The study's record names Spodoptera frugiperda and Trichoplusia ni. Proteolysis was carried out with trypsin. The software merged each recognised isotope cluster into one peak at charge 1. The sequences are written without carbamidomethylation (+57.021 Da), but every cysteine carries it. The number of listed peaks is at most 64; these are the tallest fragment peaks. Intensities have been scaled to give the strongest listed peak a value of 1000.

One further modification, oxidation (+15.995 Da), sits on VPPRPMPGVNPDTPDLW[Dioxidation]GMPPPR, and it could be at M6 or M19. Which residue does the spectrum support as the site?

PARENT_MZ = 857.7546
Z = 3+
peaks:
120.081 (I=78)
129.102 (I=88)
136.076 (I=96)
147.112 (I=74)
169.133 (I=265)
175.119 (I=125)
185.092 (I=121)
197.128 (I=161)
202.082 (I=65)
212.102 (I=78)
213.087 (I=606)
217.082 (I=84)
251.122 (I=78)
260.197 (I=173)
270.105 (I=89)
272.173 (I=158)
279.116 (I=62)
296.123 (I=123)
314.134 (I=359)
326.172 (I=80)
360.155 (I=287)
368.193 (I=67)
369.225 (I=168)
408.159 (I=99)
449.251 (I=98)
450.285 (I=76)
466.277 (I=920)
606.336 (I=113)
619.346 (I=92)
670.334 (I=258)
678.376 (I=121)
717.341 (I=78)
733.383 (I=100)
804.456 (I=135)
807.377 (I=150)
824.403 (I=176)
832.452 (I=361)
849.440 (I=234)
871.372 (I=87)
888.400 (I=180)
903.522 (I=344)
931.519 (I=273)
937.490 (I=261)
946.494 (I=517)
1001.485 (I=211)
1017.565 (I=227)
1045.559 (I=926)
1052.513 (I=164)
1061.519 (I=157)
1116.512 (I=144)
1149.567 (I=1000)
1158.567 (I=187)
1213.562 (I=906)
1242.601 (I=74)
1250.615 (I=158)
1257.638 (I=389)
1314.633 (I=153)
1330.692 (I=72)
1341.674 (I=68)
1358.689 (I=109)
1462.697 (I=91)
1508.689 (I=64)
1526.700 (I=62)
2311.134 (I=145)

The modification is placed on M19, which gives VPPRPMPGVNPDTPDLW[Dioxidation]GM[Oxidation]PPPR. The evidence from b10 at 1045.559, y10 at 1213.562 and b12 at 1257.638 fits M19 and not M6.

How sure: 0.90
Peak assignments: a2 (169.133); y1 (175.119); internal PD-CO (185.092); b2 (197.128); internal NP (212.102); internal PD (213.087); internal DT (217.082); y2 (272.173); internal PDT-H2O (296.123); internal PDT (314.134); internal PDL (326.172); internal PGVN (368.193); y3 (369.225); y4-NH3 (449.251); b4 (450.285); y4 (466.277); y6-CH4SO (606.336); y6 (670.334); b6 (678.376); a8 (804.456); y7-CH4SO (824.403); b8 (832.452); y7-NH3 (871.372); y7 (888.400); a9 (903.522); b9 (931.519); y8-CH4SO (937.490); y8 (1001.485); a10 (1017.565); b10 (1045.559); y9-CH4SO (1052.513); y9 (1116.512); y10-CH4SO (1149.567); y10 (1213.562); y11-CH4SO (1250.615); b12 (1257.638); a13 (1330.692); b13-NH3 (1341.674); b13 (1358.689); y13-CH4SO (1462.697); y13-H2O (1508.689); y13 (1526.700); y21-CH4SO (2311.134)